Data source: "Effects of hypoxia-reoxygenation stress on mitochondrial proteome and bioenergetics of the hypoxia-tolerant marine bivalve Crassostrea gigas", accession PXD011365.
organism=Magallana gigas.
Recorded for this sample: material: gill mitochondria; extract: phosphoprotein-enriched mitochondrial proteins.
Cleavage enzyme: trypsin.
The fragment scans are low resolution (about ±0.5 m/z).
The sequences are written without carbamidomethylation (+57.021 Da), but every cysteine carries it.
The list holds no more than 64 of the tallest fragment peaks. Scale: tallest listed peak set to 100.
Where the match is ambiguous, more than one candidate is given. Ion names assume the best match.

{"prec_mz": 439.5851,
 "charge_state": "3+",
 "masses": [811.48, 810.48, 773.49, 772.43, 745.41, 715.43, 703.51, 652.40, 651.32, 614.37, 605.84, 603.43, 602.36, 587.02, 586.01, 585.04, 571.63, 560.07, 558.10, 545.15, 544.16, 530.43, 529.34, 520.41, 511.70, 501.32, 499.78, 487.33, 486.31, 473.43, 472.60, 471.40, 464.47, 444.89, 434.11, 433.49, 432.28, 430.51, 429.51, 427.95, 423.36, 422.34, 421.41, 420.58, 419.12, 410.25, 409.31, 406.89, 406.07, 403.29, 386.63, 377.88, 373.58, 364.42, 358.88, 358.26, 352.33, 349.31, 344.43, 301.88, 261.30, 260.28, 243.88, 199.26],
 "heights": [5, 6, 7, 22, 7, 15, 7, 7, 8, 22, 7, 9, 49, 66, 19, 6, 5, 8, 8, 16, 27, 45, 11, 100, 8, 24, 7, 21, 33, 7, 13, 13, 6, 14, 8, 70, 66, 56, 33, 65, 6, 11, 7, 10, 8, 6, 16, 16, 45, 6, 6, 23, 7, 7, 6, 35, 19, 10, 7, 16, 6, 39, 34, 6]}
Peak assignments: {"y2 +IK": 260.28, "y4 +GD": 432.28, "y6 +GL": 602.36, "y6++": 301.88, "y7 +T": 703.51, "y7++": 352.33, "b5": 501.32, "b6 +L": 614.37, "b7 +T": 715.43, "b7++": 358.26, "b8 +G": 772.43, "b11++ +LGD": 529.34, "b7-H2O++": 349.31, "b8-H2O++": 377.88, "b11-H2O++": 520.41, "b12++ or y12-H2O++": 586.01, "y6 13C": 603.43, "b8 13C": 773.49}
Candidates:
1. KGSIDLTGLGDIK, confident
Molecular formula: C57H101N15O20; Mass error: -1.0 ppm; Intensity explained: 38%; Backbone bonds with an ion: 6 of 12; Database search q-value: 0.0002; Residues the ladder does not order: K1-D5, G10-D11, I12-K13